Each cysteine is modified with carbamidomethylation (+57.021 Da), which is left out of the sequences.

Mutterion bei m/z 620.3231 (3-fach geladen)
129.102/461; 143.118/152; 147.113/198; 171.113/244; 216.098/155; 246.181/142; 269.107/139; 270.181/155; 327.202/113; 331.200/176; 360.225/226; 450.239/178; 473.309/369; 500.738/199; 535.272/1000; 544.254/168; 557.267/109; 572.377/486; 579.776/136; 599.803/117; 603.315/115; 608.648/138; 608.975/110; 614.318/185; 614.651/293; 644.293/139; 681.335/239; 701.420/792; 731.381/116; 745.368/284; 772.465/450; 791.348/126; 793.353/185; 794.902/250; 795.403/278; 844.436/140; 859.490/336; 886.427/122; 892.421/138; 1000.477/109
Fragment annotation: 147.113 [y(1)] | 246.181 [y(2)] | 360.225 [y(3)] | 473.309 [y(4)] | 572.377 [y(5)] | 701.420 [y(6)] | 772.465 [y(7)] | 859.490 [y(8)] | 129.102 [b(2)^2] | 886.427 [b(9)] | 1000.477 [b(10)] | 500.738 [b(10)^2] | 544.254 [b(11)^2] | 579.776 [b(12)^2] | 644.293 [b(13)^2] | 327.202 [b(3)-17] | 614.318 [parent-18^3] | 614.651 [parent-17^3]
Peptide: KKSPSEN[Deamidated]GGNSAEVLNVK, 0.80
Measured neutral mass: 1857.947 Da

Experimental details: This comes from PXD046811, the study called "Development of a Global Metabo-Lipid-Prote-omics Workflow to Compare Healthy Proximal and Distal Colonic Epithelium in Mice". Sample species: Mus musculus. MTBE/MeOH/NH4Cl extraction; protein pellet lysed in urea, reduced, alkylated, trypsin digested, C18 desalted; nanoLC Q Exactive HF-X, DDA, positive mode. Proteolysis: trypsin. Which instrument and fragmentation? Q Exactive HF-X and HCD.